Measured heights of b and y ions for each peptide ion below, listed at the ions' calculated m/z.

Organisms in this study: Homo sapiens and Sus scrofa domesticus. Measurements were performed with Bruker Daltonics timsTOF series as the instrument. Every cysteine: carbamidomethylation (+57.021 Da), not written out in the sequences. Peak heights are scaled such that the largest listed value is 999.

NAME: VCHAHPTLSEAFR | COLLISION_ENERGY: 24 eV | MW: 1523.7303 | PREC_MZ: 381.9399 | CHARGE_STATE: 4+
ProductMz|Abundance|annotation
305.153|657|y5++
322.187|692|y2
393.224|999|y3
397.165|464|b3
402.185|706|b7++
468.202|285|b4
522.267|442|y4
605.261|542|b5
609.299|357|y5

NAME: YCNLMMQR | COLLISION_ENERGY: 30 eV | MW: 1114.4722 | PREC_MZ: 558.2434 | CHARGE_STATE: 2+
ProductMz|Abundance|annotation
303.178|943|y2
324.101|749|b2
434.218|509|y3
438.144|379|b3
551.228|805|b4
565.258|953|y4
678.343|324|y5
792.385|999|y6
952.416|712|y7

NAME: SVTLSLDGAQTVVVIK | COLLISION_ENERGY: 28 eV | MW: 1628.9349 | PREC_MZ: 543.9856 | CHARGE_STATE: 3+
ProductMz|Abundance|annotation
260.197|906|y2
359.265|433|y3
393.758|741|y7++
458.334|278|y4
488.271|608|b5
557.402|741|y5
658.450|525|y6
773.404|608|b8
786.508|999|y7
857.545|391|y8
914.567|865|y9
1142.678|536|y11

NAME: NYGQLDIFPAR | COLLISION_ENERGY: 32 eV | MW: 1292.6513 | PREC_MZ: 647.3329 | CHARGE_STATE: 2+
ProductMz|Abundance|annotation
278.114|945|b2
335.135|392|b3
343.209|535|y3
463.194|606|b4
490.277|972|y4
576.278|571|b5
603.361|410|y5
691.305|624|b6
718.388|865|y6
804.389|410|b7
831.472|999|y7
951.457|410|b8
959.531|401|y8
1016.552|678|y9

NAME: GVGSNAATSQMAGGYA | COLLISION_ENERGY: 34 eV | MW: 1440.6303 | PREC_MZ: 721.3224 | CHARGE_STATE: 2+
ProductMz|Abundance|annotation
253.118|999|y2
367.161|457|y4
569.239|580|y6
784.329|209|y8
873.406|209|b10
1004.447|657|b11
1027.451|171|y11
1075.484|409|b12
1189.527|181|b14

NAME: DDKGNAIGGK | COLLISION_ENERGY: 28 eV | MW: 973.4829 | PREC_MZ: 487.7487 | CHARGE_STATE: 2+
ProductMz|Abundance|annotation
261.156|392|y3
359.156|285|b3
374.240|263|y4
416.178|375|b4
445.277|272|y5
530.221|263|b5
559.320|250|y6
601.258|156|b6
616.341|999|y7
714.342|227|b7
744.436|232|y8
771.363|241|b8
828.385|330|b9

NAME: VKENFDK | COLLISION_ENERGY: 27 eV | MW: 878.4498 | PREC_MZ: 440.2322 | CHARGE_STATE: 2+
ProductMz|Abundance|annotation
357.213|176|b3
409.208|351|y3
523.251|255|y4
618.325|255|b5
652.294|999|y5
733.352|113|b6
780.389|263|y6

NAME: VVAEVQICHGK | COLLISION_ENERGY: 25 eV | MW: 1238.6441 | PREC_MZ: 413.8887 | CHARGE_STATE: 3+
ProductMz|Abundance|annotation
341.193|652|y3
399.224|775|b4
501.224|560|y4
521.261|897|y9++
614.308|357|y5
742.366|999|y6
841.435|489|y7

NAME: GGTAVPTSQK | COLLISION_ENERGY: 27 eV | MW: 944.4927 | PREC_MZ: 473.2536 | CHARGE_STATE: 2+
ProductMz|Abundance|annotation
287.135|999|b4
463.251|903|y4
560.304|648|y5
659.372|213|y6
730.409|786|y7

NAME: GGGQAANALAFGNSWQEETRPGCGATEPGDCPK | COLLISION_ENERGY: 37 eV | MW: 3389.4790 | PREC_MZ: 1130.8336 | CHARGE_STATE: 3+
ProductMz|Abundance|annotation
371.167|659|b5
404.196|427|y3
556.247|456|b7
673.297|514|y6
740.369|427|b9
751.330|786|y14++
866.375|562|y16++
1129.538|340|b13
1131.481|999|y20++
1290.547|786|y23++
1326.066|805|y24++
1382.608|795|y25++